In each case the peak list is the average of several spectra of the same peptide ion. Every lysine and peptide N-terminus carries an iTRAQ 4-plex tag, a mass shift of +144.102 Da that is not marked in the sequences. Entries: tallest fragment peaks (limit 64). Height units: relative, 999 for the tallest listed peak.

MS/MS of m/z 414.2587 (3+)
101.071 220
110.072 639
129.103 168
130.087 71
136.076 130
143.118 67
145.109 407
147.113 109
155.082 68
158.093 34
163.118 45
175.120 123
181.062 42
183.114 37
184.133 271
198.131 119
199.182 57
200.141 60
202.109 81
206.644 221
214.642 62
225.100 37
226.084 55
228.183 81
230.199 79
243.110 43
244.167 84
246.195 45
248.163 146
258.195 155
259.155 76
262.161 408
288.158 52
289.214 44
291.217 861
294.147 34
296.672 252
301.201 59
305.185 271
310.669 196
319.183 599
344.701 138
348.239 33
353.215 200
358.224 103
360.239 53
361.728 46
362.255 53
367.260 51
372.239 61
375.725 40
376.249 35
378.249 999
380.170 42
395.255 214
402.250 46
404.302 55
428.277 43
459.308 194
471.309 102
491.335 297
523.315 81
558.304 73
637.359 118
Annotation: Q immonium 101.071 | H immonium 110.072 | whole tag 145.109 | b2++ 198.131 | a1 230.199 | int QN 243.110 | b1 258.195 | b3++ 262.161 | y1 291.217 | b4-NH3++ 310.669 | b4++ 319.183 | y2-H2O 360.239 | a2 367.260 | b5++ 375.725 | y2 378.249 | int HQN 380.170 | b2 395.255 | y3 491.335 | b3 523.315 | b4 637.359
Proposed sequence: LHQNLLSK (0.99)
Mods: only the fixed ones
Molecular formula: C50[13C]6H97N15[15N]2O14
Calculated monoisotopic mass: 1239.7543 Da
Order taken from the database: none

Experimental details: The sample was sourced from Plasmodium falciparum. Fragmentation: HCD.